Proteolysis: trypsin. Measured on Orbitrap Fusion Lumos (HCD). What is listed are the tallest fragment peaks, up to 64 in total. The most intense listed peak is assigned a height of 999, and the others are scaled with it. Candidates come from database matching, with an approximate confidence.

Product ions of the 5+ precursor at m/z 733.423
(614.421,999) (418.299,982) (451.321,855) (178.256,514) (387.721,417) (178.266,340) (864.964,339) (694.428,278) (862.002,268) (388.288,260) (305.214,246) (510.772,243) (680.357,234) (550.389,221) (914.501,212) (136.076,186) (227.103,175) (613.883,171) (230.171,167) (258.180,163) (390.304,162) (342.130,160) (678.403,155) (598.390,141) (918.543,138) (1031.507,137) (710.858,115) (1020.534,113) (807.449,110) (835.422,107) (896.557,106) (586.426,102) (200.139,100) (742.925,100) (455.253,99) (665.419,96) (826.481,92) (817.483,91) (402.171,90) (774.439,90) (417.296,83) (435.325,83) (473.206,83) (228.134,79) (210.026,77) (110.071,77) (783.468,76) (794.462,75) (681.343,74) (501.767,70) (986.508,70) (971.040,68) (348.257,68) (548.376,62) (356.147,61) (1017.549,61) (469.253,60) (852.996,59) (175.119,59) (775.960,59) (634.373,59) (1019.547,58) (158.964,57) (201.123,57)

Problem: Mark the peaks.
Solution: 136.076 -> imm(Y), 227.103 -> PE internal, 305.214 -> tag ion, 342.130 -> PED internal, 390.304 -> a1, 418.299 -> b1, 451.321 -> y1, 550.389 -> y2, 586.426 -> a3, 613.883 -> y5++, 614.421 -> b3, 665.419 -> y3, 678.403 -> y6++, 694.428 -> b7++, 742.925 -> y7++, 774.439 -> PEDK[+304.2071] internal, 775.960 -> b8++, 794.462 -> y4, 807.449 -> y8++, 817.483 -> b9-H2O++, 826.481 -> b9++, 852.996 -> b10-H2O++, 862.002 -> b10++, 864.964 -> y9++, 914.501 -> y10++, 918.543 -> b11++, 971.040 -> y11++

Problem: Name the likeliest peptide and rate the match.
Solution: [+304.2071]-IPVPEDK[+304.2071]YTALVDQ[+0.9840]EEK[+304.2071]EDVK[+304.2071] [85%]; or anything else [15%]